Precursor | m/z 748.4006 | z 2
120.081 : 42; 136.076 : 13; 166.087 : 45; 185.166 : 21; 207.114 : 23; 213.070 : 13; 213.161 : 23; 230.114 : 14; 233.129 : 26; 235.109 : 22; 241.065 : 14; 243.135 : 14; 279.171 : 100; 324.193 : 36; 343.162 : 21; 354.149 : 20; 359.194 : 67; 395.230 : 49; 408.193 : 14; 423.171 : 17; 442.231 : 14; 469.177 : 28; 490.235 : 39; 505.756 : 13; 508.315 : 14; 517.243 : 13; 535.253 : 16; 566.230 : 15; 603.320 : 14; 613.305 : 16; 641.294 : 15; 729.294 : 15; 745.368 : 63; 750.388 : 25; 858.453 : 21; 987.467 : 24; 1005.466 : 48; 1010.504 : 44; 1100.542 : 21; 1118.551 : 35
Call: SFTQAQLDGGLVLF 85% / anything else 15%
Elemental formula: C69H106N16O21; Mass error: +9.9 ppm; Share of listed intensity explained: 35%; Neutral mass: 1494.787 Da; Order taken from the database: S1-F2, T3-A5, Q6-G10
Peak identities: 279.17 is y2, 1005.47 is b10, 166.09 is y1, 120.08 is immonium F, 1118.55 is b11, 207.11 is a2, 235.11 is b2, 1100.54 is b11-18, 343.16 is int(LDGG), 535.25 is b5, 517.24 is b5-18

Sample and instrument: The biological material was derived from Homo sapiens. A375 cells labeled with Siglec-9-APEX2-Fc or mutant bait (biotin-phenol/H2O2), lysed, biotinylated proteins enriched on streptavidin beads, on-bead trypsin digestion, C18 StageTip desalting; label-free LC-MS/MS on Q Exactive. Sample conditions: strain: A375 melanoma cell line; material: cells; extract: streptavidin enrichment of biotinylated proteins. Protease used: trypsin. Spectra were recorded on Q Exactive using HCD fragmentation.